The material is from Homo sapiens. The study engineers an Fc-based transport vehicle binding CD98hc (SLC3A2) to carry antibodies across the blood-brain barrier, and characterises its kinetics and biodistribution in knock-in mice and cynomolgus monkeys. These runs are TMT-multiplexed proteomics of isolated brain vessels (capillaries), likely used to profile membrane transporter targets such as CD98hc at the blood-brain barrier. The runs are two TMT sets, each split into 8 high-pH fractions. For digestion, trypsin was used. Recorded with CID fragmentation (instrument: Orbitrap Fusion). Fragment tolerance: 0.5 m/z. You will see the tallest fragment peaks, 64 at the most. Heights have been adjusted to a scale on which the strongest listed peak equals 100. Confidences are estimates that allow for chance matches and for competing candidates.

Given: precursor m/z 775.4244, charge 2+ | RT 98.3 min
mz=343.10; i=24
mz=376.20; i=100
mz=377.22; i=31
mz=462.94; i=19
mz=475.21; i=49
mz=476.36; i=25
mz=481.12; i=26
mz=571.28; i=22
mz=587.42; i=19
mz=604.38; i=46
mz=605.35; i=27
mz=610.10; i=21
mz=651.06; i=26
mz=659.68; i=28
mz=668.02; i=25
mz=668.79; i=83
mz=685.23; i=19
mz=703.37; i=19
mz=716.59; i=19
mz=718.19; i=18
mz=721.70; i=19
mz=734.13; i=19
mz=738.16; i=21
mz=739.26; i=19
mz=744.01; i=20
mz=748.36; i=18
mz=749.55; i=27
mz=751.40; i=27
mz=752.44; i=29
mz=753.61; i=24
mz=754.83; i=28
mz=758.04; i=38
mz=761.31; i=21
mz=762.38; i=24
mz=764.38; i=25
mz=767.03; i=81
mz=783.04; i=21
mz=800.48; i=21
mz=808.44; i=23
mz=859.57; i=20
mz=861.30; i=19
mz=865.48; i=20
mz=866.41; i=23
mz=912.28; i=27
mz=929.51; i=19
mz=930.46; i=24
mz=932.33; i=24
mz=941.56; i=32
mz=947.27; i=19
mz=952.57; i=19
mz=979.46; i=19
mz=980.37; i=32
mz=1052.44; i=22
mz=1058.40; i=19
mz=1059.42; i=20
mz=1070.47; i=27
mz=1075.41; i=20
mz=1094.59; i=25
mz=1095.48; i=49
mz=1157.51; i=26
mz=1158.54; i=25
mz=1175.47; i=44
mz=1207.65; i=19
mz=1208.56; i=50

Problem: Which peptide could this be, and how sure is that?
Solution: TLQLDNNFEVK(tmt), probability 99%

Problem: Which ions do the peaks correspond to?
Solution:
376.20	y(1)
475.21	y(2)
604.38	y(3)
751.40	y(4)
865.48	y(5)
979.46	y(6)
1094.59	y(7)
1207.65	y(8)
668.79	y(9)(2+)
343.10	b(3)
571.28	b(5)
685.23	b(6)
1075.41	b(9)
1058.40	b(9)-17
1157.51	b(10)-17
377.22	y(1) isotope

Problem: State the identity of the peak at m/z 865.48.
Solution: m/z 865.48 = y(5); the last 5 residues (NFEVK), charge 1+.

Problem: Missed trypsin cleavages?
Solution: No missed sites.

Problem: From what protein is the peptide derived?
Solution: Pre-mRNA-processing factor 19 (PRPF19, Q9UMS4), residues 429 to 439.

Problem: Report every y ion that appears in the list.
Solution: y1, y2, y3, y4, y5, y6, y7, y8 and y9.